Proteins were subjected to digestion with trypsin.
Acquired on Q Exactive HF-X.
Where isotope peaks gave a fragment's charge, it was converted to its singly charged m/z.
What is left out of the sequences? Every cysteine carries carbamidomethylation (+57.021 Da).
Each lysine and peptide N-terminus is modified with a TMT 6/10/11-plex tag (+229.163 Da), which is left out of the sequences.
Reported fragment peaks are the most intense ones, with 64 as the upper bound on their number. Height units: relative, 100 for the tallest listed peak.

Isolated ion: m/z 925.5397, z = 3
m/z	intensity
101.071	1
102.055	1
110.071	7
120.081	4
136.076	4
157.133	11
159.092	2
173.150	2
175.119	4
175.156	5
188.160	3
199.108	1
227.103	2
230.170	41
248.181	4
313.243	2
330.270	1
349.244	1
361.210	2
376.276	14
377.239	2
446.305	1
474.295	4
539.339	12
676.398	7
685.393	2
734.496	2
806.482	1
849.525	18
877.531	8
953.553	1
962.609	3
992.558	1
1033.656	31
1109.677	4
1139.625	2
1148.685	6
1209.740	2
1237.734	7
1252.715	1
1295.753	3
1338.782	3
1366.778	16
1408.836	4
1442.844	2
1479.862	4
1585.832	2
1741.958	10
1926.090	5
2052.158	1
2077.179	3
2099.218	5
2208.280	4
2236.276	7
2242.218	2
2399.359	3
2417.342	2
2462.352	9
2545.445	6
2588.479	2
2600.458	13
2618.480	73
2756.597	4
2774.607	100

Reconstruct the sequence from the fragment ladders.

The precursor appears at m/z 925.5397 with charge 3+; its neutral mass is 2773.597 Da.

y series, reading in from the C-terminus, initial value water plus a proton (19.018):
y1 376.276: +357.258 = K(+229.16)
y2 539.339: +163.063 = Y
y3 676.398: +137.059 = H
y4 1033.656: +357.258 = K(+229.16)
y5 1148.685: +115.029 = D
y6 1295.753: +147.068 = F
y7 1408.836: +113.083 = L/I
y? 1926.090: +517.254 = a gap that this step does not resolve
What remains between the final y ion and the whole peptide (MH+)? 848.51 = a gap that this step does not resolve

b ladder as read from the N-terminus, with a proton (1.007) as the base:
b1 377.239: +376.232 = F with the terminal +229.16
b2 734.496: +357.257 = K(+229.16)
b3 849.525: +115.029 = D
b4 962.609: +113.084 = L/I
b5 1109.677: +147.068 = F
b6 1237.734: +128.057 = Q
b7 1366.778: +129.044 = E
b8 1479.862: +113.084 = L/I
b10 1741.958: +262.096 = a gap (could be D + F, or M + M, in either order)
b11 2099.218: +357.260 = K(+229.16)
b12 2236.276: +137.058 = H
From the final b ion to the full peptide (MH+, water subtracted): 520.32 = a gap (could be K(+229.16) + Y, in either order)

With a calculated mass of 2773.598 Da, FKDIFQEIFDKHYK is the matched peptide. These steps cannot tell L from I.

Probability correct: 99%
Peaks accounted for: [(101.07, "imm(Q)"), (102.06, "imm(E)"), (110.07, "imm(H)"), (120.08, "imm(F)"), (136.08, "imm(Y)"), (230.17, "intact tag"), (349.24, "a1"), (376.28, "y1"), (377.24, "b1"), (539.34, "y2"), (676.40, "y3"), (734.50, "b2"), (849.53, "b3"), (962.61, "b4"), (1033.66, "y4"), (1109.68, "b5"), (1148.69, "y5"), (1209.74, "a6"), (1237.73, "b6"), (1295.75, "y6"), (1338.78, "a7"), (1366.78, "b7"), (1408.84, "y7"), (1479.86, "b8"), (1741.96, "b10"), (1926.09, "y11"), (2099.22, "b11"), (2208.28, "a12"), (2236.28, "b12"), (2774.61, "prec")]